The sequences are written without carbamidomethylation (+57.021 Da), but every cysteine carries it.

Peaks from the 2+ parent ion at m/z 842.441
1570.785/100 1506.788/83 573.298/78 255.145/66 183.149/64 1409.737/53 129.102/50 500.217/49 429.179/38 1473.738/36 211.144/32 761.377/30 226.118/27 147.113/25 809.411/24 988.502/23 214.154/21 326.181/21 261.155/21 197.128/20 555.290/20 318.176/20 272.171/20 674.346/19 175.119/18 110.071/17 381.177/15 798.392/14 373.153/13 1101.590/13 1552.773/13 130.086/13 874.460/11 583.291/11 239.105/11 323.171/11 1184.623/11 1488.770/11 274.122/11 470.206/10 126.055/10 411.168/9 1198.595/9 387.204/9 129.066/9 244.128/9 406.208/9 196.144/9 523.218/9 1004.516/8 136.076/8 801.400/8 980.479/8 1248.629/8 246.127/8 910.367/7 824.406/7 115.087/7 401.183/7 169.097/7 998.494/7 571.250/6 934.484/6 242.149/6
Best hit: LPPQM[Oxidation]INLSTPASGNK
Confidence: near certain
Modifications: oxidation on M5
Monoisotopic mass: 1682.8662 Da
Matched intensity: 61%
Bond coverage: 12 of 15
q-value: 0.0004
Observed mass: 1682.867 Da
Identified fragments: 1570.785 (y15); 1506.788 (y15-CH4SO); 573.298 (y6); 183.149 (a2); 1409.737 (y14-CH4SO); 129.102 (y1-H2O); 1473.738 (y14); 211.144 (b2); 761.377 (y8); 226.118 (internal PQ); 147.113 (y1); 988.502 (y10); 261.155 (y2); 555.290 (y6-H2O); 318.176 (y3); 674.346 (y7); 373.153 (internal PQM[Oxidation]); 1101.590 (y11); 1552.773 (y15-H2O); 130.086 (y1-NH3); 874.460 (y9); 583.291 (b5); 323.171 (internal PPQ); 1184.623 (y12-CH4SO); 470.206 (internal PPQM[Oxidation]); 244.128 (y2-NH3); 1248.629 (y12); 169.097 (internal PA)

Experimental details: Species listed for the study: Spodoptera frugiperda and Trichoplusia ni. Cleavage enzyme: trypsin. Note that fragments of known charge are reported as if singly charged.